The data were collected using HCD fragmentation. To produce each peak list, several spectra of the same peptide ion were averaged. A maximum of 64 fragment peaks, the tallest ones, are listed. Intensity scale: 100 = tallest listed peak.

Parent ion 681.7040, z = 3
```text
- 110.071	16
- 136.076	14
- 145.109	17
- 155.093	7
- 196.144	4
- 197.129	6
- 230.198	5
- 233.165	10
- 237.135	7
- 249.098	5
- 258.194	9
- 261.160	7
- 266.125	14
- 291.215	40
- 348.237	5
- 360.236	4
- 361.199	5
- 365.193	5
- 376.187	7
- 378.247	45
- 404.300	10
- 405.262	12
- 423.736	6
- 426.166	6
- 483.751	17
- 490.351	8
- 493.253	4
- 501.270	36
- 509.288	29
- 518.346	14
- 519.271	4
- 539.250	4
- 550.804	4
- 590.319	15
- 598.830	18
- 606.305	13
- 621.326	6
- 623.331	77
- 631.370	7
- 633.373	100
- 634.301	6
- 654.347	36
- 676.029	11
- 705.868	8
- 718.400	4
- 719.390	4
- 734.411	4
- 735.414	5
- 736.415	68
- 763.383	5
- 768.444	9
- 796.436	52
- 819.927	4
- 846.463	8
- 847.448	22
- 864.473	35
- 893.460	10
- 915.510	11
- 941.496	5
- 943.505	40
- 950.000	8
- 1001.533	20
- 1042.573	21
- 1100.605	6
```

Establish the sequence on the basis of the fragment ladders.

The neutral mass of the precursor (m/z 681.7040, 3+) is 2042.090 Da.

y ladder from the C-terminus, baseline water + proton = 19.018:
y1 291.215: +272.197 = K(+144.10)
y2 378.247: +87.032 = S
y3 509.288: +131.041 = M
y4 623.331: +114.043 = N
y5 736.415: +113.084 = L/I
y6 864.473: +128.058 = Q
y7 1001.533: +137.060 = H
y8 1100.605: +99.072 = V
What is left from the last y ion to MH+: 942.49 = a gap, not read here

b-ion ladder, read starting at the N-terminus, from a single proton (1.007):
b1 258.194: +257.187 = L/I with the terminal +144.10
b2 405.262: +147.068 = F
b3 518.346: +113.084 = L/I
b4 633.373: +115.027 = D
b5 796.436: +163.063 = Y
b6 943.505: +147.069 = F
b7 1042.573: +99.068 = V

Peptide: (+144.10)-IFIDYFVHQINMSK(+144.10) | calculated mass: 2042.090 Da. These steps cannot tell L from I.

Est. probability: 99%
Peak annotations: b4 at 633.37, y4 at 623.33, y5 at 736.42, b5 at 796.44, y2 at 378.25, b6 at 943.51, y1 at 291.22, y7²⁺ at 501.27, b9²⁺ at 654.35, y6 at 864.47, y3 at 509.29, y6-NH3 at 847.45, b7 at 1042.57, y7 at 1001.53, tag ion at 145.11, Imm-H at 110.07, b8²⁺ at 590.32, b3 at 518.35, internal HQ at 266.13, Imm-Y at 136.08, y4-NH3 at 606.31, b2 at 405.26, a6 at 915.51, precursor-NH3³⁺ at 676.03, internal FI-CO at 233.17, y13²⁺ at 893.46, a5 at 768.44, b1 at 258.19, y6-H2O at 846.46, a3 at 490.35, y10²⁺ at 705.87, internal FI at 261.16, internal VH at 237.14, internal FID at 376.19, y8 at 1100.61, internal DYF at 426.17, y6-H2O²⁺ at 423.74, a1 at 230.20, y11²⁺ at 763.38, internal VHQ at 365.19, internal HQIN at 493.25, y8²⁺ at 550.80, y5-H2O at 718.40, y2-H2O at 360.24, internal FIDY at 539.25, y5-NH3 at 719.39, y12²⁺ at 819.93